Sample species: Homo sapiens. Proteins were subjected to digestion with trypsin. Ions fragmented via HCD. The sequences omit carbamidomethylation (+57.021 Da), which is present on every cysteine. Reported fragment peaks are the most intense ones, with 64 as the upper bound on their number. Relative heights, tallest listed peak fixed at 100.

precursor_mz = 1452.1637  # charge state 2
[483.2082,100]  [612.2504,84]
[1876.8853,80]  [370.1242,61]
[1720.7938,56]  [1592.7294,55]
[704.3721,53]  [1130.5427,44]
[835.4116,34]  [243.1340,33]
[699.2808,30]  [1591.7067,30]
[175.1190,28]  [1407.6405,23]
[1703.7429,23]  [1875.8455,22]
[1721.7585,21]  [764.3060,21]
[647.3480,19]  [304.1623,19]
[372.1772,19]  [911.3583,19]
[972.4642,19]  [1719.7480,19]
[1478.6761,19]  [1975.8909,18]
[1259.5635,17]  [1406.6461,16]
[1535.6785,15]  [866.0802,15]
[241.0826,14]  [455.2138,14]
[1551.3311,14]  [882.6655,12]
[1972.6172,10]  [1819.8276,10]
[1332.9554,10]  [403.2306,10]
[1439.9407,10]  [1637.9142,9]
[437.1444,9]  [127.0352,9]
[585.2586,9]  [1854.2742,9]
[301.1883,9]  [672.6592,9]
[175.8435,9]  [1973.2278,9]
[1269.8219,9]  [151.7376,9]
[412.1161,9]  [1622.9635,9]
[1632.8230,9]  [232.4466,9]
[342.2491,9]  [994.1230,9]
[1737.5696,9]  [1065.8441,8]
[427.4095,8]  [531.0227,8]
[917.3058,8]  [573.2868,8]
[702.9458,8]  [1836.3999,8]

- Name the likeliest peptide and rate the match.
  (pyro)-QEELESTEVGVQGGAFEGTHMGPFVER
Confidence: 99%

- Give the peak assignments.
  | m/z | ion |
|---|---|
| 175.1190 | y1 |
| 304.1623 | y2 |
| 403.2306 | y3 |
| 647.3480 | y5 |
| 704.3721 | y6 |
| 835.4116 | y7 |
| 972.4642 | y8 |
| 1130.5427 | y10 |
| 1259.5635 | y11 |
| 1406.6461 | y12 |
| 1591.7067 | y15 |
| 1875.8455 | y18 |
| 241.0826 | b2 |
| 370.1242 | b3 |
| 483.2082 | b4 |
| 612.2504 | b5 |
| 699.2808 | b6 |
| 911.3583 | b8-H2O |
| 455.2138 | a4 |
| 243.1340 | internal EL |
| 372.1772 | internal EEL |
| 1407.6405 | y12 M+1 |

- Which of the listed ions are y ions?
  y1, y2, y3, y5, y6, y7, y8, y10, y11, y12, y15 and y18.

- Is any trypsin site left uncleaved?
  Zero missed sites.

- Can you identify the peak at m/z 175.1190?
  m/z 175.1190 is identified as y1, representing the last residue (R), charge 1+.

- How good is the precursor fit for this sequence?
  Taking 1452.1613 as the calculated m/z, the error equals +1.7 ppm.